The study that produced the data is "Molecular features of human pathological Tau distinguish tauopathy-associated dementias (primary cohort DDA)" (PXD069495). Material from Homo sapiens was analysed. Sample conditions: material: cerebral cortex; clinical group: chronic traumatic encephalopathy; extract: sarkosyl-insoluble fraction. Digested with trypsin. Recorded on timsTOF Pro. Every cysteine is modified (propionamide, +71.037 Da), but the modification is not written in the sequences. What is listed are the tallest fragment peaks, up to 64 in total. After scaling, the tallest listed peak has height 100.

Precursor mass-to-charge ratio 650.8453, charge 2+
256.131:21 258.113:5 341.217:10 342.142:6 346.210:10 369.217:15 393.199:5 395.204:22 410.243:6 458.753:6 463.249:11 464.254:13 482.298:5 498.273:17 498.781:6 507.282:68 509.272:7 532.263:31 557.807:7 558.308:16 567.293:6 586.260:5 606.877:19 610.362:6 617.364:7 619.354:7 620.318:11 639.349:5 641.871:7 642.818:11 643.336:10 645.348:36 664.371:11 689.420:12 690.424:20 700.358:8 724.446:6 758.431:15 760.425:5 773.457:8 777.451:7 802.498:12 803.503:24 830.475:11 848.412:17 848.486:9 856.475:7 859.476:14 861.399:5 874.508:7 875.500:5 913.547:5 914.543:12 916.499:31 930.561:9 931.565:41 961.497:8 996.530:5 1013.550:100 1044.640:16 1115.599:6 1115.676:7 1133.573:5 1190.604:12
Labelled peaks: 395.204 [y3], 532.263 [y4], 645.348 [y5], 758.431 [y6], 859.476 [y7], 916.499 [y8], 458.753 [y8++], 1013.550 [y9], 507.282 [y9++], 557.807 [y10++], 996.530 [y9-NH3], 498.273 [y9-H2O++], 256.131 [TPG internal], 369.217 [PGTL internal], 482.298 [PGTLL internal], 619.354 [PGTLLH internal]
Peptide call: WTPGTLLHYGR
Confidence: 0.99
Not ruled out: none in contention
Elemental formula: C61H89N17O15; Precursor error: +2.8 ppm; Bond coverage: 8 of 10; Protein: Synaptojanin-1 (SYNJ1, O43426); Species: Homo sapiens; Observed mass: 1299.676 Da; Stretches of unproven order: Y9-R11